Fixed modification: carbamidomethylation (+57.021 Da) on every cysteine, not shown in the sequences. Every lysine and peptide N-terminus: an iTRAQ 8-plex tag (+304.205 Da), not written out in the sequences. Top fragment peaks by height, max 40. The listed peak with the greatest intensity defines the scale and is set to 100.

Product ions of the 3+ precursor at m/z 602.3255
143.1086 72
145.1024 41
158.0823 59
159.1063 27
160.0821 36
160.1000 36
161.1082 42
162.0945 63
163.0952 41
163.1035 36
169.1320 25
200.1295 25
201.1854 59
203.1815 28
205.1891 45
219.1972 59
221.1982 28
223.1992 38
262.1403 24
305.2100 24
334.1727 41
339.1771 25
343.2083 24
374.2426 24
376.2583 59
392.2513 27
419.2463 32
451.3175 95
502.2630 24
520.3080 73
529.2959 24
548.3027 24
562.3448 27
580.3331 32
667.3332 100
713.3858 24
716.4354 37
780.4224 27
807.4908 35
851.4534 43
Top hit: SQM(ox)LAM(ox)NIEK, 99%
Modifications: oxidation on M3 and oxidation on M6
Molecular formula: C62[13C]14H133N19[15N]2O24S2
Error: -7.6 ppm
Matched intensity: 28%
Protein match: Eukaryotic translation initiation factor 3 subunit E (EIF3E, A0ABI7WE45)
Precursor neutral mass: 1803.955 Da
Order not fixed by the main ion series: N7-E9
Labelled peaks:
m/z 667.3332: b3
m/z 451.3175: y1
m/z 520.3080: b2
m/z 851.4534: b5
m/z 807.4908: y4
m/z 780.4224: b4
m/z 392.2513: b1
m/z 562.3448: y2-H2O
m/z 305.2100: cleaved tag

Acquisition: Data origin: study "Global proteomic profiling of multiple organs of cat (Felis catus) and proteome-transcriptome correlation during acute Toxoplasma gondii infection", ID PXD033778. organism=Felis catus. Sample conditions: time: 7 days post-infection. Digestion enzyme: trypsin. Data acquired on TripleTOF 5600.